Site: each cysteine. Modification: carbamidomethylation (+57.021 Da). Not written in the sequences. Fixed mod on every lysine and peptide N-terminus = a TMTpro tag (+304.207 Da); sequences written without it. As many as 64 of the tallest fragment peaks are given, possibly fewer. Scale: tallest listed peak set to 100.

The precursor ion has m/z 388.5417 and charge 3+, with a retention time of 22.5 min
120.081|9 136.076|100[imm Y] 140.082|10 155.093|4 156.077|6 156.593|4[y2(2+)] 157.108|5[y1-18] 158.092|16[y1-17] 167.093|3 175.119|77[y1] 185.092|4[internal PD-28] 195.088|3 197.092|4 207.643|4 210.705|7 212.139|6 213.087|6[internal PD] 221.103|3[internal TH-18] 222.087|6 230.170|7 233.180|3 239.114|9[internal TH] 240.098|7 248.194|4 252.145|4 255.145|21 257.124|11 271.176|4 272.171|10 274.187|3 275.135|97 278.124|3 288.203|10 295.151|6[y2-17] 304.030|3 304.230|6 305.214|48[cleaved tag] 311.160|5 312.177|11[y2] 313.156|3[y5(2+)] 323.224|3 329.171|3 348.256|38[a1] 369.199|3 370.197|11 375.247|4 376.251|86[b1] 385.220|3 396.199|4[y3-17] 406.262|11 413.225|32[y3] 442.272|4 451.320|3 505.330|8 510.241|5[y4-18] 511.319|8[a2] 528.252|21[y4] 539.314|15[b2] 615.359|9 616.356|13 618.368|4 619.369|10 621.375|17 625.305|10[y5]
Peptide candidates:
1. AYPDTHR (prob. 99%)
Molecular formula: C45[13C]7H79N13[15N]2O15; Calculated monoisotopic mass: 1162.6056 Da; Error: -2.0 ppm; Bonds covered: 6 of 6; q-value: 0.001; Observed mass: 1162.603 Da

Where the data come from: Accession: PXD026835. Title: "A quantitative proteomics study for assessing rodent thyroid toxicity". The analysed material came from Rattus norvegicus. Male Wistar rats were fed the direct thyroid toxicant propylthiouracil or the indirect toxicant phenytoin at two doses for 2 or 4 weeks, or 4 weeks plus 2 weeks recovery, with vehicle-diet controls, to study thyroid toxicity by multi-omics. Liver and thyroid proteomes were measured in TMTpro 16-plex mixes, each combining treatment groups, controls and a pooled reference. The runs here are the two fractions of one liver TMT mix. Sample conditions: strain: Wistar (RjHan:WI), male; material: liver; fraction: 2. Protein digestion was performed with trypsin. The instrument in this experiment was Q Exactive HF; ions were fragmented by HCD.